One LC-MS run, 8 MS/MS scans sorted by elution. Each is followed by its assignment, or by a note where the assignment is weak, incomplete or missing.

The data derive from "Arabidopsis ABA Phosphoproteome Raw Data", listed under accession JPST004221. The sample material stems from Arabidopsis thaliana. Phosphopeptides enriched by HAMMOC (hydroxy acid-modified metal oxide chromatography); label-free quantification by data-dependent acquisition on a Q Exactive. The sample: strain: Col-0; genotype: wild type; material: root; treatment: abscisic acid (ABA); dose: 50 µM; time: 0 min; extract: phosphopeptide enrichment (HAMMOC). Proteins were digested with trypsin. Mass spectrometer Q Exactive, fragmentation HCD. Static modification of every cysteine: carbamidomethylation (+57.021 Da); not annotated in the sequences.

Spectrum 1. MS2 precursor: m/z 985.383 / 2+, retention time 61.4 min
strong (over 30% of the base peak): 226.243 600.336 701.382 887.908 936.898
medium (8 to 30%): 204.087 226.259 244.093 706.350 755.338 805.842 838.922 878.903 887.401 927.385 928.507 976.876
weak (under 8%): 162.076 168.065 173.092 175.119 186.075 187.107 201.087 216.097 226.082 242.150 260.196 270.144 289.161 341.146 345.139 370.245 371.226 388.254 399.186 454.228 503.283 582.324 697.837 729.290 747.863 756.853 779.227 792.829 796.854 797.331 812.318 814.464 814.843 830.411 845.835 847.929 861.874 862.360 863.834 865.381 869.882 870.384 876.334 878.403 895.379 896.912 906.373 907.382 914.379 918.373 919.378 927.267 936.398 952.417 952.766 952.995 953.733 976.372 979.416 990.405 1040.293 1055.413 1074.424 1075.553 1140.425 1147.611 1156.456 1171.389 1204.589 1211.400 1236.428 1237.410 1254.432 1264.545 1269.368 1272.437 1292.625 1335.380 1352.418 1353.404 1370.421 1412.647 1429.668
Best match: NETS(+79.97)S(+79.97)SEM(+15.99)NLTPDQLK (confidence 50%); NETS(+79.97)SS(+79.97)EM(+15.99)NLTPDQLK (confidence 35%); NETSS(+79.97)S(+79.97)EM(+15.99)NLTPDQLK (confidence 10%)
Positional isomers that this scan does not fully resolve.
Interpreted peaks, taking the likeliest candidate:
mz,ion
216.097,a(2)
226.082,b(2)-H2O
242.150,internal QL
244.093,b(2)
260.196,y(2)
341.146,internal PDQ
345.139,b(3)
370.245,y(3)-H2O
371.226,y(3)-NH3
388.254,y(3)
454.228,internal PDQL
503.283,y(4)
582.324,y(5)-H2O
600.336,y(5)
701.382,y(6)
814.464,y(7)
814.843,y(14)-H3PO4²⁺
863.834,y(14)²⁺
928.507,y(8)
936.398,parent-H3PO4²⁺
976.372,parent-H2O²⁺
976.876,parent-NH3²⁺
1075.553,y(9)
1171.389,b(10)-H3PO4
1204.589,y(10)
1269.368,b(10)
1272.437,b(11)-H3PO4
1352.418,b(11)-H2O
1353.404,b(11)-NH3
1370.421,b(11)

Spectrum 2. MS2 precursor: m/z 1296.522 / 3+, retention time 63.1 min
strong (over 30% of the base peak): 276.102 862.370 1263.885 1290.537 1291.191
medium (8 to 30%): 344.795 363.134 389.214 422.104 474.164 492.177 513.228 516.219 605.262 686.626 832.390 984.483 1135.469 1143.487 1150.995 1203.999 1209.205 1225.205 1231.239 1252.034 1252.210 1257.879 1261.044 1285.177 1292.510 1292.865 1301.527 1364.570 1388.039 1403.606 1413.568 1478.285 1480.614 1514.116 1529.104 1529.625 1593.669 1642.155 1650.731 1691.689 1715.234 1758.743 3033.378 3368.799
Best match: M(+15.99)QSEIGAVDDGS(+79.97)VSDGSINTHPESQDASDPTCDQGGK (confidence 65%); M(+15.99)QSEIGAVDDGSVS(+79.97)DGSINTHPESQDASDPTCDQGGK (confidence 20%); something unlisted (confidence 15%)
Positional isomers that this scan does not fully resolve.
Interpreted peaks, taking the likeliest candidate:
mz,ion
276.102,b(2)
363.134,b(3)
389.214,y(4)
474.164,b(4)-H2O
492.177,b(4)
605.262,b(5)
832.390,b(8)
862.370,y(8)
1135.469,y(11)
1150.995,y(22)²⁺
1252.034,y(24)²⁺
1290.537,parent-H2O³⁺
1364.570,y(27)-H3PO4²⁺
1413.568,y(27)²⁺
1642.155,y(32)²⁺
1691.689,y(16)

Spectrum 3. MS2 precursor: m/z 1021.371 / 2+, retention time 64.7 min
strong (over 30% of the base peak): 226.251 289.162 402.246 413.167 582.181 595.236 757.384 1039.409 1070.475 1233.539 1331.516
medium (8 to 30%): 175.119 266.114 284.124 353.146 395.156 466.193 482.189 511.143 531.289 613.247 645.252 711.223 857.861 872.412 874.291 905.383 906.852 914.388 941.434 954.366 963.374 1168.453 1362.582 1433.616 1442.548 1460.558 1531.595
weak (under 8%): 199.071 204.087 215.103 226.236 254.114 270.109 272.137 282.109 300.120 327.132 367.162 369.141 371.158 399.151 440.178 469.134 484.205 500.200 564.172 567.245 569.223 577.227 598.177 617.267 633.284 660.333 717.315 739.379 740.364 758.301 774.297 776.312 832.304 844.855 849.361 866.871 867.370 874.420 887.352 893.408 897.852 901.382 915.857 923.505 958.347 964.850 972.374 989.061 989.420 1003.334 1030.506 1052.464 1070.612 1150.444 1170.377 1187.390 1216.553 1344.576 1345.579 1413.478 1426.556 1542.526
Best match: (+42.01)-ATS(+79.97)EAEYES(+79.97)DPEELNR (confidence 98%)
Explained intensity: 64%
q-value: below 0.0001
Interpreted peaks:
mz,ion
175.119,y(1)
215.103,b(2)
272.137,y(2)-NH3
284.124,b(3)-H3PO4
289.162,y(2)
402.246,y(3)
413.167,b(4)-H3PO4
469.134,internal TS(+79.97)EA
484.205,b(5)-H3PO4
511.143,b(4)
531.289,y(4)
564.172,b(5)-H2O
582.181,b(5)
613.247,b(6)-H3PO4
617.267,y(10)-H3PO4²⁺
660.333,y(5)
711.223,b(6)
717.315,y(12)-H3PO4²⁺
739.379,y(6)-H2O
740.364,y(6)-NH3
757.384,y(6)
776.312,b(7)-H3PO4
872.412,y(7)
874.291,b(7)
915.857,y(15)-H3PO4²⁺
941.434,y(8)-H3PO4
964.850,y(15)²⁺
972.374,parent-H3PO4²⁺
1003.334,b(8)
1039.409,y(8)
1070.475,y(9)-H3PO4
1150.444,y(9)-H2O
1168.453,y(9)
1233.539,y(10)-H3PO4
1331.516,y(10)
1362.582,y(11)-H3PO4
1413.478,b(12)-H3PO4
1433.616,y(12)-H3PO4
1442.548,y(11)-H2O
1460.558,y(11)
1531.595,y(12)
1542.526,b(13)-H3PO4

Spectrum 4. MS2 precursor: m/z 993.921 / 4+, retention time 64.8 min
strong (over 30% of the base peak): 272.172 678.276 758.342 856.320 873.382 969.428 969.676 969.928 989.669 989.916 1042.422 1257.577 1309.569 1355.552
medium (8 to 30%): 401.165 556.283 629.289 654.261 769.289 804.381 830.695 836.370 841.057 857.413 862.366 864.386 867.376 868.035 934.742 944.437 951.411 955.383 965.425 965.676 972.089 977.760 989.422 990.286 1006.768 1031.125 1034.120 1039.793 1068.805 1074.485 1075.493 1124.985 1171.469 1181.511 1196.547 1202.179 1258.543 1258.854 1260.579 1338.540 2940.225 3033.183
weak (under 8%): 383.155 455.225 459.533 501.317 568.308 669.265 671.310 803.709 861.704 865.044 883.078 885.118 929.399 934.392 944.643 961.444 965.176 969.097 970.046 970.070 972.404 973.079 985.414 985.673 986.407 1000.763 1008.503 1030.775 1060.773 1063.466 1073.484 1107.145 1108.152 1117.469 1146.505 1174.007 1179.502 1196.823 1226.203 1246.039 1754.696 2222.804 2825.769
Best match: SIANS(+79.97)LKLDEEDEDDDKHLNQQPSESVSDSQS(+79.97)PR (confidence 65%); S(+79.97)IANSLKLDEEDEDDDKHLNQQPSESVSDSQS(+79.97)PR (confidence 20%); SIANS(+79.97)LKLDEEDEDDDKHLNQQPSESVSDS(+79.97)QSPR (confidence 5%)
Positional isomers that this scan does not fully resolve.
Interpreted peaks, taking the likeliest candidate:
mz,ion
272.172,y(2)
401.165,internal PSES
455.225,b(5)-H3PO4
556.283,y(5)-H3PO4
568.308,b(6)-H3PO4
629.289,y(12)-H3PO4²⁺
654.261,y(5)
671.310,y(6)-H3PO4
678.276,y(12)²⁺
758.342,y(7)-H3PO4
769.289,y(6)
830.695,b(21)³⁺
856.320,y(7)
857.413,y(8)-H3PO4
873.382,b(22)³⁺
934.742,b(24)³⁺
944.437,y(9)-H3PO4
955.383,y(8)
969.428,parent-H3PO4⁴⁺
969.676,parent-H3PO4⁴⁺ M+1
969.928,parent-H3PO4⁴⁺ M+2
977.760,b(25)³⁺
989.422,parent-H2O⁴⁺
989.669,parent-NH3⁴⁺
989.916,parent-NH3⁴⁺ M+1
1006.768,b(26)³⁺
1039.793,b(27)³⁺
1042.422,y(9)
1068.805,b(28)³⁺
1073.484,y(10)-H3PO4
1075.493,b(19)-H3PO4²⁺
1107.145,b(29)³⁺
1171.469,y(10)
1181.511,b(20)²⁺
1196.547,b(21)-H3PO4²⁺
1257.577,y(12)-H3PO4
1260.579,b(22)-H3PO4²⁺
1309.569,b(22)²⁺
1355.552,y(12)
1754.696,b(15)

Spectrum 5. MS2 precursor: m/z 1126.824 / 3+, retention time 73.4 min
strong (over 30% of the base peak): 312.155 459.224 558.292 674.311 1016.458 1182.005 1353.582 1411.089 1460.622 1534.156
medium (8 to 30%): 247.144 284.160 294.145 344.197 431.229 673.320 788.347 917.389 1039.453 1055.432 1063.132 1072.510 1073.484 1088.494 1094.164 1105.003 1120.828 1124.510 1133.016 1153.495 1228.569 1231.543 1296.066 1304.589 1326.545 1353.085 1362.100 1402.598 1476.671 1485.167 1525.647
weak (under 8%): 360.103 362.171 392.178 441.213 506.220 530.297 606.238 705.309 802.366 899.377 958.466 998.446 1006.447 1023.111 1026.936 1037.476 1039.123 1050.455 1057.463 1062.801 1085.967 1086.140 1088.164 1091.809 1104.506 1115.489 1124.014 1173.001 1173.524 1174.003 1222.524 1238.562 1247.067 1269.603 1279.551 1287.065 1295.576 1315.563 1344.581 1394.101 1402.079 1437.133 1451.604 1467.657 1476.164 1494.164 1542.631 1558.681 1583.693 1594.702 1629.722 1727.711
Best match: DPVFVDDEVGPVGSTHGQTDSS(+79.97)NRQPANQASS (confidence 50%); DPVFVDDEVGPVGSTHGQTDS(+79.97)SNRQPANQASS (confidence 45%)
Positional isomers that this scan does not fully resolve.
Interpreted peaks, taking the likeliest candidate:
mz,ion
247.144,internal VF
284.160,a(3)
294.145,b(3)-H2O
312.155,b(3)
344.197,internal PVF
360.103,internal DDE
362.171,internal FVD
392.178,y(4)
431.229,a(4)
441.213,b(4)-H2O
459.224,b(4)
506.220,y(5)
530.297,a(5)
558.292,b(5)
673.320,b(6)
674.311,y(7)
788.347,b(7)
802.366,y(8)
899.377,b(8)-H2O
917.389,b(8)
958.466,y(9)
998.446,b(9)-H2O
1006.447,y(20)-H3PO4²⁺
1016.458,b(9)
1023.111,y(29)³⁺
1055.432,y(20)²⁺
1072.510,y(10)
1073.484,b(10)
1094.164,parent-H3PO4³⁺
1104.506,y(22)-H3PO4²⁺
1105.003,y(22)-H3PO4²⁺ M+1
1120.828,parent-H2O³⁺
1133.016,y(23)-H3PO4²⁺
1153.495,y(22)²⁺
1173.001,y(23)-H2O²⁺
1182.005,y(23)²⁺
1222.524,y(24)-H2O²⁺
1228.569,y(12)-H3PO4
1231.543,y(24)²⁺
1247.067,y(25)-H3PO4²⁺
1269.603,b(12)
1287.065,y(25)-H2O²⁺
1296.066,y(25)²⁺
1304.589,y(26)-H3PO4²⁺
1326.545,y(12)
1353.085,b(25)²⁺
1353.582,y(26)²⁺
1362.100,y(27)-H3PO4²⁺
1402.079,y(27)-H2O²⁺
1411.089,y(27)²⁺
1437.133,b(27)²⁺
1460.622,y(28)²⁺
1525.647,y(29)-NH3²⁺
1534.156,y(29)²⁺
1542.631,y(14)
1583.693,y(30)²⁺
1629.722,y(16)-H3PO4
1727.711,y(16)

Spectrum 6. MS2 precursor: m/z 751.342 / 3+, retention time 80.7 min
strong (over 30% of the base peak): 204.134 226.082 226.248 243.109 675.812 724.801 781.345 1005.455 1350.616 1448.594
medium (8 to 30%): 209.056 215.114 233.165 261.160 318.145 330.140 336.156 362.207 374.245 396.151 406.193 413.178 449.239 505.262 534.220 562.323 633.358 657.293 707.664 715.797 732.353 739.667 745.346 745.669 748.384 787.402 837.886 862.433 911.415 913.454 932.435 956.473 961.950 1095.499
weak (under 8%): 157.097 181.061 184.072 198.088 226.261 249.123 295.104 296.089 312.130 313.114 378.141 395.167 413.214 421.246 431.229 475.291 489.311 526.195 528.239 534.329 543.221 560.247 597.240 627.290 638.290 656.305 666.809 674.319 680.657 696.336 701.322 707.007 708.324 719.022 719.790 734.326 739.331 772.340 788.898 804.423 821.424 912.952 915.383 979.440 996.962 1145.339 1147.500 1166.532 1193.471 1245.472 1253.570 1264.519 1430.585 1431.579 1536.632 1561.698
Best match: NQSTFLLPSAYDS(+79.97)DKVSDGK (confidence 99%)
Explained intensity: 74%
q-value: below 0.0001
Interpreted peaks:
mz,ion
204.134,y(2)
215.114,a(2)
226.082,b(2)-NH3
233.165,internal FL-CO
243.109,b(2)
249.123,internal TF
261.160,internal FL
312.130,b(3)-H2O
313.114,b(3)-NH3
318.145,internal STF-H2O
330.140,b(3)
336.156,internal STF
362.207,internal TFL
374.245,internal FLL
406.193,y(4)
413.178,b(4)-H2O
449.239,internal STFL
475.291,internal TFLL
505.262,y(5)
534.220,internal PSAYD
560.247,b(5)-H2O
597.240,y(10)²⁺
627.290,y(12)-H3PO4²⁺
633.358,y(6)
674.319,b(6)-NH3
675.812,y(13)-H3PO4²⁺
715.797,y(13)-H2O²⁺
724.801,y(13)²⁺
732.353,y(14)-H3PO4²⁺
745.346,parent-H2O³⁺
745.669,parent-NH3³⁺
748.384,y(7)
772.340,y(14)-H2O²⁺
781.345,y(14)²⁺
787.402,b(7)-NH3
788.898,y(15)-H3PO4²⁺
804.423,b(7)
837.886,y(15)²⁺
862.433,y(16)-H3PO4²⁺
911.415,y(16)²⁺
912.952,y(17)-H3PO4²⁺
913.454,y(17)-H3PO4²⁺ M+1
915.383,y(8)
932.435,y(9)-H3PO4
956.473,y(18)-H3PO4²⁺
961.950,y(17)²⁺
1005.455,y(18)²⁺
1095.499,y(10)-H3PO4
1166.532,y(11)-H3PO4
1193.471,y(10)
1253.570,y(12)-H3PO4
1264.519,y(11)
1350.616,y(13)-H3PO4
1430.585,y(13)-H2O
1431.579,y(13)-NH3
1448.594,y(13)

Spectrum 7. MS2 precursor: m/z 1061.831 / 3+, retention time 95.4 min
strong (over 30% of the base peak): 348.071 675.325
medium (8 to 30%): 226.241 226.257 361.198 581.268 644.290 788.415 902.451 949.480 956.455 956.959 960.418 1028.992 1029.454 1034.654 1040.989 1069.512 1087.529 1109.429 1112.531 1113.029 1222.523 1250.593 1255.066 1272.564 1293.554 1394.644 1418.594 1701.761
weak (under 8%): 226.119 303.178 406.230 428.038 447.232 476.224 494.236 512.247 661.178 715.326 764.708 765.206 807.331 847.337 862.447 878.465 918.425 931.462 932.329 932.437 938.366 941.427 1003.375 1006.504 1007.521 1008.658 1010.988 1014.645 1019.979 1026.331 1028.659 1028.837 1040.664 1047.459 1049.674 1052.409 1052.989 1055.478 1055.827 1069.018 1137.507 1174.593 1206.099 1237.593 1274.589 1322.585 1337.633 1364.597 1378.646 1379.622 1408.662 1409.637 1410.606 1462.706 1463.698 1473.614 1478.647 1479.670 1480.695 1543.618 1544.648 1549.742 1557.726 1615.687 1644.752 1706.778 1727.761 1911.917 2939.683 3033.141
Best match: HSSSIS(+79.97)PALSPQPLGSYGSYGQNIPMGSQR (confidence 90%)
Explained intensity: 46%
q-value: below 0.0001
Interpreted peaks:
mz,ion
226.119,internal PQ
303.178,y(2)
447.232,y(4)
494.236,b(5)-H2O
512.247,b(5)
581.268,b(6)-H3PO4
675.325,y(6)
788.415,y(7)
847.337,b(8)
862.447,b(9)-H3PO4
902.451,y(8)
949.480,b(10)-H3PO4
956.455,y(18)²⁺
956.959,y(18)²⁺ M+1
960.418,b(9)
1029.454,b(10)-H2O
1047.459,b(10)
1055.827,parent-H2O³⁺
1069.018,y(20)²⁺
1069.512,y(10)-H2O
1087.529,y(10)
1112.531,y(21)²⁺
1113.029,y(21)²⁺ M+1
1174.593,b(12)-H3PO4
1206.099,b(24)-H3PO4²⁺
1250.593,y(11)
1255.066,b(24)²⁺
1272.564,b(12)
1337.633,y(12)
1394.644,y(13)
1557.726,y(14)
1644.752,y(15)
1701.761,y(16)
1911.917,y(18)

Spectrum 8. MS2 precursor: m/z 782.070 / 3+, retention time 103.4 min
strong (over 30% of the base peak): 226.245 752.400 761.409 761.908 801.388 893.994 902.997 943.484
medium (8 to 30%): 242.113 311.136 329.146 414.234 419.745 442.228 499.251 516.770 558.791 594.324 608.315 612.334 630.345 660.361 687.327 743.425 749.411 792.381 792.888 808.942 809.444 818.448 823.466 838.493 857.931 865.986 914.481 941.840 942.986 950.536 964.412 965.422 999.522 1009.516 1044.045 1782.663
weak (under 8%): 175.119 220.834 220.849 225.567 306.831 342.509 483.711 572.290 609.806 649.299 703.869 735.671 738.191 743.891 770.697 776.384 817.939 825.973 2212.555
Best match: SATSLGLLPSPS(+79.97)ISDRPEIPAR (confidence 50%); SATSLGLLPSPSIS(+79.97)DRPEIPAR (confidence 30%); SATSLGLLPS(+79.97)PSISDRPEIPAR (confidence 5%)
Positional isomers that this scan does not fully resolve.
Interpreted peaks, taking the likeliest candidate:
mz,ion
175.119,y(1)
242.113,b(3)-H2O
329.146,b(4)-H2O
419.745,y(7)²⁺
442.228,b(5)-H2O
499.251,b(6)-H2O
612.334,b(7)-H2O
630.345,b(7)
660.361,y(12)-H3PO4²⁺
703.869,y(13)-H3PO4²⁺
743.425,b(8)
749.411,parent-H3PO4³⁺
752.400,y(14)-H3PO4²⁺
776.384,parent-NH3³⁺
792.381,y(14)-H2O²⁺
792.888,y(14)-NH3²⁺
801.388,y(14)²⁺
808.942,y(15)-H3PO4²⁺
809.444,y(15)-H3PO4²⁺ M+1
838.493,y(7)
857.931,y(15)²⁺
893.994,y(17)-H3PO4²⁺
914.481,y(16)²⁺
942.986,y(17)²⁺
943.484,y(17)²⁺ M+1
950.536,y(18)-H3PO4²⁺
999.522,y(18)²⁺